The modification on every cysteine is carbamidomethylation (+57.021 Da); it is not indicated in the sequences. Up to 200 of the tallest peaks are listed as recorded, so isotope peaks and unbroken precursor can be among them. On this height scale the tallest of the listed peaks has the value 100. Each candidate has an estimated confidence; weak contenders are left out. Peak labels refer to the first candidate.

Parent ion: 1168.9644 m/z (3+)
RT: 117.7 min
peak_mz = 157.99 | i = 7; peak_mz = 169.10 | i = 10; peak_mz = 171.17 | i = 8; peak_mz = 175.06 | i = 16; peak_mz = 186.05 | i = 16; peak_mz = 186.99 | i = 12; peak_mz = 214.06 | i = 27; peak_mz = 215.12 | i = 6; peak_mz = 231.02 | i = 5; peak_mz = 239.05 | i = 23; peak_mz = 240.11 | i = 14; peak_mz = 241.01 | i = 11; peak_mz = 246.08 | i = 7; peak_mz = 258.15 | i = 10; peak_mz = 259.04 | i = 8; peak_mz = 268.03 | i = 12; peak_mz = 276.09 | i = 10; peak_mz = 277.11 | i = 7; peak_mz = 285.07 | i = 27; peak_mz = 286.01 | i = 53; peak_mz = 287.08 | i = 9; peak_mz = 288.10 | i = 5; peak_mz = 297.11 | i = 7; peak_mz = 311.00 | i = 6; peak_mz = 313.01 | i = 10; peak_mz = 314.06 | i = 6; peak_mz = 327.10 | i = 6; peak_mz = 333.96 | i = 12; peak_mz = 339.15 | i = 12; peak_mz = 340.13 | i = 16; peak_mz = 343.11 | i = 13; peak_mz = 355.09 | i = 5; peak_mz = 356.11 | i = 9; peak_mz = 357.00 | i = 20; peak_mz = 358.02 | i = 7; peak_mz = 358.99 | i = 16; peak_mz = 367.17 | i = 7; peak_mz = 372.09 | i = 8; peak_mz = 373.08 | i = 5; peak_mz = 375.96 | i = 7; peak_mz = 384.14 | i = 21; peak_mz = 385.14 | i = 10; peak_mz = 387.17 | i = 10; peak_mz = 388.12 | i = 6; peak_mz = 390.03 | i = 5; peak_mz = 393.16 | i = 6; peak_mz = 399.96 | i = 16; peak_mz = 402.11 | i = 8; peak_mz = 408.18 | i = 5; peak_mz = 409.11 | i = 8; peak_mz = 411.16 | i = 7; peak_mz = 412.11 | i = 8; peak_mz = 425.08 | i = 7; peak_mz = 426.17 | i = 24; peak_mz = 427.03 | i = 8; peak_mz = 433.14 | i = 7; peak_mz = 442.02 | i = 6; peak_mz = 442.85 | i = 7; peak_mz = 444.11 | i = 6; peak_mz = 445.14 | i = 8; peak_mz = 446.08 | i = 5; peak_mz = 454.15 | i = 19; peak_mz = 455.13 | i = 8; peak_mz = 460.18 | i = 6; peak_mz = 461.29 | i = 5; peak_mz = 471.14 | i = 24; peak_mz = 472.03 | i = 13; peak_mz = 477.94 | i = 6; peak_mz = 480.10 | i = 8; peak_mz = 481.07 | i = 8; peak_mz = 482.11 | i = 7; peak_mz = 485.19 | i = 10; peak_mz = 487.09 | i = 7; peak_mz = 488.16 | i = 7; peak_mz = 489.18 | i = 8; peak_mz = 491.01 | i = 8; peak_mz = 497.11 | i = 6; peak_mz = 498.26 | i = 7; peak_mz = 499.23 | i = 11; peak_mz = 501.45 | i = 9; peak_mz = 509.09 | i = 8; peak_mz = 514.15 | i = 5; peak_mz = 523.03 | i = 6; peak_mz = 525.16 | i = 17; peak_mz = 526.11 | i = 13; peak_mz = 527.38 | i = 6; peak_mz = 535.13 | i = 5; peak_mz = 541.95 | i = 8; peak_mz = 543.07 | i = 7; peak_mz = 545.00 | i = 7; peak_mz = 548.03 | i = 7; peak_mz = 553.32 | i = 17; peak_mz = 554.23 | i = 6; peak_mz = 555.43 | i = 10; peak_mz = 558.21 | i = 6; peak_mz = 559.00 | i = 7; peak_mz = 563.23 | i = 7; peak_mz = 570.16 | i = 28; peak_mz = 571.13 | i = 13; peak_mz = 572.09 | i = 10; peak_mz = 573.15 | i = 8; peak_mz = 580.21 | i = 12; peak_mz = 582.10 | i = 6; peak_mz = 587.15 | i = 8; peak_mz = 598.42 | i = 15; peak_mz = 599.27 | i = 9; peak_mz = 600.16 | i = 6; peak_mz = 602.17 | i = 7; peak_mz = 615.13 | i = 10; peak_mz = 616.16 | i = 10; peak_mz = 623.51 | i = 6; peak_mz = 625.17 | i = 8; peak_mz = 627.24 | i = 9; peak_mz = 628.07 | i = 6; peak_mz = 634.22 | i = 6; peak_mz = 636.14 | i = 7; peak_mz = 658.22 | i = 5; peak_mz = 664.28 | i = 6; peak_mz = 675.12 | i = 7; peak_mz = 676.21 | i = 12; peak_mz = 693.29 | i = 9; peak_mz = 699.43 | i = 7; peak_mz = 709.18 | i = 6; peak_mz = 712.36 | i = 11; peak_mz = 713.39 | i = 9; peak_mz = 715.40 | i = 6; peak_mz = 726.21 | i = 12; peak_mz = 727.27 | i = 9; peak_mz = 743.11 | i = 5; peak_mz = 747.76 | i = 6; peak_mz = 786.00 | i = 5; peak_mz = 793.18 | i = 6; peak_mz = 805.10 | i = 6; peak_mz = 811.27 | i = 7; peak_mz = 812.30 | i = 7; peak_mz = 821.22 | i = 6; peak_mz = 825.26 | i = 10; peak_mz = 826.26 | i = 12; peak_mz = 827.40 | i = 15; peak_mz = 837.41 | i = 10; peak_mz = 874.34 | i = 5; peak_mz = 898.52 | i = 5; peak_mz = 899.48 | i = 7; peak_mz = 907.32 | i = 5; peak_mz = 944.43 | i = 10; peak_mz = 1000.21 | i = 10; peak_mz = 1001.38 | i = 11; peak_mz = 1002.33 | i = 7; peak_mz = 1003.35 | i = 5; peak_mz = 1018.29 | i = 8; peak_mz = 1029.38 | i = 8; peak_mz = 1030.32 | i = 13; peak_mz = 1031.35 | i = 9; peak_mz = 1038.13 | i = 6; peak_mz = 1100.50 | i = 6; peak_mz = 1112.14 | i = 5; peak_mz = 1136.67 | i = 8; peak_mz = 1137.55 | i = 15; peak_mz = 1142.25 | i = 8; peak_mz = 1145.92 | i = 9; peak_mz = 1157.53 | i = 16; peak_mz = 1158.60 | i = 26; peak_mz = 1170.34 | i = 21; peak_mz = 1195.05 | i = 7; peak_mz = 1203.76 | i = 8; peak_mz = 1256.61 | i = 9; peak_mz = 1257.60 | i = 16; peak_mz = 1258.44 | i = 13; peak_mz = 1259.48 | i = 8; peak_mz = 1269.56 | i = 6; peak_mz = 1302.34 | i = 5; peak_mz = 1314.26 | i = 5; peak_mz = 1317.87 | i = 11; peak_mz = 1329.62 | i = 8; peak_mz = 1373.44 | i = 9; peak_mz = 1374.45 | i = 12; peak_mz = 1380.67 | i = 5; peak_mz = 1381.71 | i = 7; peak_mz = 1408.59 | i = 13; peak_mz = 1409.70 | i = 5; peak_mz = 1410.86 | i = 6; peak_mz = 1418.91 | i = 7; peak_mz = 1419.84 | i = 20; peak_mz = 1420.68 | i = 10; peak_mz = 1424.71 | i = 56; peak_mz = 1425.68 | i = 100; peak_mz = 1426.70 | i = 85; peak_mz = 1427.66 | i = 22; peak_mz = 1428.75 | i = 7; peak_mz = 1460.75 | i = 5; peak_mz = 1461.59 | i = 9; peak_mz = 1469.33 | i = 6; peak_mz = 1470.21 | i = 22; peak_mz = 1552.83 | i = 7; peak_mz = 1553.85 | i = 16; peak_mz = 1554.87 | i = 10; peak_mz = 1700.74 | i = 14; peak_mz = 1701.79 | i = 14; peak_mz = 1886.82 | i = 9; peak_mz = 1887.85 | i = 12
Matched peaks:
175.06,y1 +R
402.11,y3 +VK
615.13,y5 +NV
827.40,y7 +LV
898.52,y8 +A
1100.50,y10 +TT
1157.53,y11 +G
1256.61,y12 +V
1424.71,y14 +PA
1552.83,y15 +K
286.01,b3 +ADV
357.00,b4 +A
471.14,b5 +N
570.16,b6 +V
726.21,b8 +VG
157.99,y1-NH3
285.07,y2-H2O
384.14,y3-H2O
268.03,b3-H2O
358.02,b4 13C
571.13,b6 13C
Peptide: ADVANVVGFIDDQQFGEFKPAVGTTALVNVVKR
Posterior probability: 90%
Theoretical neutral mass: 3503.8413 Da
Share of listed intensity explained: 17%
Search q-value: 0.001
Protein match: Uncharacterized protein ORF123 (ORF123, F1D1E6)
Location: 47-79
Observed mass: 3503.871 Da
Order not shown by the fragments: A1-V3, V7-G8, F9-F18, P20-A21, L27-V28, N29-V30, V31-K32

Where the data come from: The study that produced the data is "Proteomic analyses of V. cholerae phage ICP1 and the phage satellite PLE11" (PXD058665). Species in the dataset: Vibrio cholerae O1 biovar El Tor str. N16961 and Vibrio phage ICP1_2006_E. The sample: strain: ICP1_2006_Dha_E deltaCRISPR deltacas2-3; material: purified ICP1 virions; genotype: PLE-negative host; treatment: infection with ICP1_2006_Dha_E deltaCRISPR deltacas2-3 at MOI 2.5. enzyme=trypsin. Acquisition: HCD on Orbitrap Fusion Lumos. Fragment tolerance: 0.5 m/z.